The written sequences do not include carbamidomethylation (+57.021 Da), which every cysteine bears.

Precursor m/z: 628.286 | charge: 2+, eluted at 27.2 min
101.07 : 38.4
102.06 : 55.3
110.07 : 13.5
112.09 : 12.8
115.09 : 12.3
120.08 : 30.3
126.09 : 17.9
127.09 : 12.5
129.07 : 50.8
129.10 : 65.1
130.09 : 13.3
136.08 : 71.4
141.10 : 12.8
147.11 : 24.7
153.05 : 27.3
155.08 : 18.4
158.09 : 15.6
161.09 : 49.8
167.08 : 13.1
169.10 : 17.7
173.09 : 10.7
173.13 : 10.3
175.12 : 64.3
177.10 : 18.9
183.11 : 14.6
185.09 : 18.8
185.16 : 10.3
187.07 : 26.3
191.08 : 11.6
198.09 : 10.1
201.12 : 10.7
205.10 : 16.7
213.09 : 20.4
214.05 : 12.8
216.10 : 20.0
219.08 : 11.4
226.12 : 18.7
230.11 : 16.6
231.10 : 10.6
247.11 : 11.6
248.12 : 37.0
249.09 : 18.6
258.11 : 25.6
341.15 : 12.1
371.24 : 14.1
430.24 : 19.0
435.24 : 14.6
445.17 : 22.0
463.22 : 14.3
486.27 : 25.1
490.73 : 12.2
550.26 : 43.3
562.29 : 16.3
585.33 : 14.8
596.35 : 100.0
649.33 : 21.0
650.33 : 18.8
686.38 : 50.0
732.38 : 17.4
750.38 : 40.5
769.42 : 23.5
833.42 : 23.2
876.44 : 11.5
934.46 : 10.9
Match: AGETM(+15.99)TVDLM(+15.99)R
Estimated confidence: near certain
PTMs: oxidation on M5 and oxidation on M10
Monoisotopic mass: 1254.5584 Da
Explained intensity: 37%
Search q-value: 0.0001
Ions assigned:
175.12: y1
102.06: E immonium
129.07: b2
686.38: y6-CH4SO
550.26: y4
750.38: y6
101.07: a2
258.11: b3
486.27: y4-CH4SO
833.42: y7-CH4SO
649.33: y5
230.11: a3
158.09: y1-NH3
585.33: y5-CH4SO
435.24: y3
371.24: y3-CH4SO
112.09: R-NH3 immonium
490.73: y8-H2O++
341.15: b4-H2O
934.46: y8-CH4SO

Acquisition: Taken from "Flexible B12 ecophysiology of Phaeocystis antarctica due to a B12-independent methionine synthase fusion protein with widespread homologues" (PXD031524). Origin (species): Phaeocystis antarctica. The proteins were cleaved with trypsin. The instrument was Q Exactive.